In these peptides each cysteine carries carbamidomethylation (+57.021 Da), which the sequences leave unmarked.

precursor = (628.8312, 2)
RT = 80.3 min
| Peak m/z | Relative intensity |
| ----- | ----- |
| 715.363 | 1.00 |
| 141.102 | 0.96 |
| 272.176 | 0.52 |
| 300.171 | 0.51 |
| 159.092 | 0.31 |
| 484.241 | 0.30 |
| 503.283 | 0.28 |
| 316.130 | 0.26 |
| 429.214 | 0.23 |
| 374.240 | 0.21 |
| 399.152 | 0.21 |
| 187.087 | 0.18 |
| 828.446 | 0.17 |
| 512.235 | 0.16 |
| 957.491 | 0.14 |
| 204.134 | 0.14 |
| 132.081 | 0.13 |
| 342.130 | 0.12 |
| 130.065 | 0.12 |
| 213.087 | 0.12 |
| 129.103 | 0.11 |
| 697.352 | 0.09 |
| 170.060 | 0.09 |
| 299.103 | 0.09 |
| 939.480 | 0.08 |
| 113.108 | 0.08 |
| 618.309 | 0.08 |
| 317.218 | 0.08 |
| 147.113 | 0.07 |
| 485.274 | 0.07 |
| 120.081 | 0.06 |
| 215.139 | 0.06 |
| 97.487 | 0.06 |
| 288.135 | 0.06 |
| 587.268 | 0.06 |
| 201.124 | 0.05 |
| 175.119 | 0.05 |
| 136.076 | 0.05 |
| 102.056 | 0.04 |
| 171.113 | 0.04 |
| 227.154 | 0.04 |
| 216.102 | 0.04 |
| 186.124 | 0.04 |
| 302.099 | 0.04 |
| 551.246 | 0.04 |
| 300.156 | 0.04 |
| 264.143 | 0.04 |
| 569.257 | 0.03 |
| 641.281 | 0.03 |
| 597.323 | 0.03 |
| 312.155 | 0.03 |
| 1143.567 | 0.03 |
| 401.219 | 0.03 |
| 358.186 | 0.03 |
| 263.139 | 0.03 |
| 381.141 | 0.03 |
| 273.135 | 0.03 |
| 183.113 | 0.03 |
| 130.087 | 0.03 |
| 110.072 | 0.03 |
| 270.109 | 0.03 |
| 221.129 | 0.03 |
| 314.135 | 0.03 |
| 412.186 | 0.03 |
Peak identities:
- 147.113: y1 +K
- 204.134: y2 +G
- 317.218: y3 +L
- 374.240: y4 +G
- 503.283: y5 +E
- 618.309: y6 +D
- 715.363: y7 +P
- 358.186: y7++
- 828.446: y8 +I
- 957.491: y9 +Q[+0.9840]
- 1143.567: y10 +W
- 300.171: b2 +IW
- 429.214: b3 +Q[+0.9840]
- 129.103: y1-H2O
- 130.087: y1-NH3
- 186.124: y2-H2O
- 485.274: y5-H2O
- 697.352: y7-H2O
- 939.480: y9-H2O
- 412.186: b3-NH3
- 272.176: a2
- 401.219: a3
- 171.113: int GL
- 213.087: int PD
- 288.135: int WQ[+0.9840]-CO
- 300.156: int EGL
- 302.099: int DEG
- 316.130: int WQ[+0.9840]
- 342.130: int PDE
- 399.152: int PDEG
- 512.235: int PDEGL
- 569.257: int PDEGLG
- 102.056: imm E
- 159.092: imm W
Matches:
- IWQ[+0.9840]IPDEGLGK, probability 99%
PTMs: deamidation on Q3 | Monoisotopic mass: 1255.6449 Da | Error: +2.4 ppm | Intensity explained: 66% | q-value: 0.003 | Order taken from the database: none

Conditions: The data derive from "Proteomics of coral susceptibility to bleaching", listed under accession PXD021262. Recorded for this sample: organism: Montipora capitata; material: coral tissue and skeletal matrix. The protease used was trypsin. The spectra come from Q Exactive, and fragmentation was by HCD.